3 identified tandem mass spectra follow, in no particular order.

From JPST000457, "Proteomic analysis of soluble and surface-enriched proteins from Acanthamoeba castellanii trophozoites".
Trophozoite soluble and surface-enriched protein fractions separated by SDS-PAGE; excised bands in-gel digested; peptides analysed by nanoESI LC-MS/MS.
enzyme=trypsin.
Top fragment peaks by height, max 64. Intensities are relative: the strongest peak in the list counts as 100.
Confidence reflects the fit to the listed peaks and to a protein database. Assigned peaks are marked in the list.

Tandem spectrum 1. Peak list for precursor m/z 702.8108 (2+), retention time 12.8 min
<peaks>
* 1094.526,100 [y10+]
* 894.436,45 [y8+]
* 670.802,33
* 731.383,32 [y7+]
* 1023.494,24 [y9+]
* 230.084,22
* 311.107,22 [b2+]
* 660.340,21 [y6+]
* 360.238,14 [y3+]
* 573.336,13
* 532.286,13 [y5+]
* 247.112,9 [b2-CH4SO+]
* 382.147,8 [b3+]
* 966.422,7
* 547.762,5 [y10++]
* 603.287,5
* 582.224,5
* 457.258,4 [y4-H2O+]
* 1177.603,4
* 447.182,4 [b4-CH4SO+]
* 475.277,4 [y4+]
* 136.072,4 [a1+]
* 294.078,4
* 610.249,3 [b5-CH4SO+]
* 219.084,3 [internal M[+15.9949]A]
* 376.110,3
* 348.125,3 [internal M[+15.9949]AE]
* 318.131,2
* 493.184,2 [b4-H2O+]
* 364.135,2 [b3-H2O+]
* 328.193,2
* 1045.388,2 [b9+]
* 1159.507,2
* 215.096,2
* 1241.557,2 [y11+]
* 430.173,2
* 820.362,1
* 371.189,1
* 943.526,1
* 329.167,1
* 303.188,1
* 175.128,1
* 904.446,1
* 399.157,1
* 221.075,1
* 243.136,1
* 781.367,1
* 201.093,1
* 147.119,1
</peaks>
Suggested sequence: YM[+15.9949]AEYAQGDGRK, probability 99%

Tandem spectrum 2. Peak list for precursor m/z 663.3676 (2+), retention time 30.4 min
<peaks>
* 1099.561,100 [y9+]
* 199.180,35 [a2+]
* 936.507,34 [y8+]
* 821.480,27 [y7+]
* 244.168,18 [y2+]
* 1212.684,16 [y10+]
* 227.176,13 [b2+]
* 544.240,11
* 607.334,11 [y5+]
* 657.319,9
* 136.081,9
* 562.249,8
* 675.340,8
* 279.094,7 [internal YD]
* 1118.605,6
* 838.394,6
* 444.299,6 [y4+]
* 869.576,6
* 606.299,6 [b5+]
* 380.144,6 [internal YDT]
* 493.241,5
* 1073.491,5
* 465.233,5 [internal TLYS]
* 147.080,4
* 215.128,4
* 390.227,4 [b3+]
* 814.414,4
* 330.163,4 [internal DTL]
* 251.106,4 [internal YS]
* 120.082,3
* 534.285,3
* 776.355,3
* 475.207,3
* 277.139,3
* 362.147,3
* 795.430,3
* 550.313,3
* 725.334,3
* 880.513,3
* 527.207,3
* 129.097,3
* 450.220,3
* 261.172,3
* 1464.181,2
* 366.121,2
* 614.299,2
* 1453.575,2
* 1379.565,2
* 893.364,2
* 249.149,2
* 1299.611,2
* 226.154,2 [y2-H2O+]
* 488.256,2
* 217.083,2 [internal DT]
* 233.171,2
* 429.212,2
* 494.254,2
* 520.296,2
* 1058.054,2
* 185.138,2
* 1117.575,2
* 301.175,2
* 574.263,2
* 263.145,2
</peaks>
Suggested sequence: LLYDTLYSLPK, probability 99%

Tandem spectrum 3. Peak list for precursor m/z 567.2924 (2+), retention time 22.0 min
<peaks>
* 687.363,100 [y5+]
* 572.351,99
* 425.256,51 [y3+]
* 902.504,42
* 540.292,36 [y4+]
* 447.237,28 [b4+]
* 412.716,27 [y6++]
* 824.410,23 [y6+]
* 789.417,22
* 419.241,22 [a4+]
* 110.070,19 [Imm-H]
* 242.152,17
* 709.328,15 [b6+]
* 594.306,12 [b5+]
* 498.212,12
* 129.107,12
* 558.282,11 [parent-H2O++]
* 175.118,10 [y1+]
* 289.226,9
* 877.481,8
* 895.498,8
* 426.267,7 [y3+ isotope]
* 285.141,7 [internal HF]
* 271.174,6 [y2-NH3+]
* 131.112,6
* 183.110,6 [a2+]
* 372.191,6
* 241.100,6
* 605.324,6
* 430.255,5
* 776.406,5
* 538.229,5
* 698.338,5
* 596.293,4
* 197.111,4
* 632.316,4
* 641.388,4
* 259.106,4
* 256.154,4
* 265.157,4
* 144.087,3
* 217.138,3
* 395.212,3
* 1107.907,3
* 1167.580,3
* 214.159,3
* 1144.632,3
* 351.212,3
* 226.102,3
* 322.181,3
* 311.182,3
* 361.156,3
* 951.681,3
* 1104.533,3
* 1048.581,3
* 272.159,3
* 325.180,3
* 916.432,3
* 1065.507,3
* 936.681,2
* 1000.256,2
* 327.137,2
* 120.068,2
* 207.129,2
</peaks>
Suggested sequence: [-17.0265]-QVVHFDHIR, probability 95%